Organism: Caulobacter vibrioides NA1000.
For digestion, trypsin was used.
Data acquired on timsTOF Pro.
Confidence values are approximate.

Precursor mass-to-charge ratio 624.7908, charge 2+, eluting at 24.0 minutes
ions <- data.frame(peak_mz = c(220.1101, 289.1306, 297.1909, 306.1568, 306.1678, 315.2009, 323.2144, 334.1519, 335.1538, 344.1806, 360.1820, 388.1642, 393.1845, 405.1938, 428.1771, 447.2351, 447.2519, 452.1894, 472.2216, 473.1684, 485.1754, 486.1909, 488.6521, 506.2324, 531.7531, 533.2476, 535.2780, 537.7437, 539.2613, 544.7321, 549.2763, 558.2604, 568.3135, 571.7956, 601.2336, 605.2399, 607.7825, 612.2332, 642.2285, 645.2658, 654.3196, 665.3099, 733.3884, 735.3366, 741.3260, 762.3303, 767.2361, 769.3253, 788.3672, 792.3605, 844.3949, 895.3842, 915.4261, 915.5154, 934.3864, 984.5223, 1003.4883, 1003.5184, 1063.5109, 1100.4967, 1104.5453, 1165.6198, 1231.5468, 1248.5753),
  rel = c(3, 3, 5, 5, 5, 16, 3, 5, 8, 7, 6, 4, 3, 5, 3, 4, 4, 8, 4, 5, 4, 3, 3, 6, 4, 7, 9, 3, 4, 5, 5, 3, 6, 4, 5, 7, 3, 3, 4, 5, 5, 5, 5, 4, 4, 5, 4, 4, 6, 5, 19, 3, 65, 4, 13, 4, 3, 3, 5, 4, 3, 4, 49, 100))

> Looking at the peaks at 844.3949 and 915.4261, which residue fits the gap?
The gap comes to 71.0312. The residue that fits is alanine (A), residue mass 71.0371.

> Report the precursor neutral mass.
In daltons, 1247.567, from (m/z − 1.00728) × 2.

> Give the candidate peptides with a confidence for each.
- WFAGYHGDPAK - 0.99

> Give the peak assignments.
* 297.1909 = y3-H2O
* 306.1568 = a2
* 315.2009 = y3
* 334.1519 = b2
* 405.1938 = b3
* 531.7531 = y10++
* 762.3303 = b6
* 844.3949 = y8
* 915.4261 = y9
* 934.3864 = b8
* 1248.5753 = precursor

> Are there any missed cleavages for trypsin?
No missed sites.

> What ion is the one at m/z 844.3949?
You are looking at y8 at m/z 844.3949, which corresponds to the last 8 residues (GYHGDPAK), charge 1+.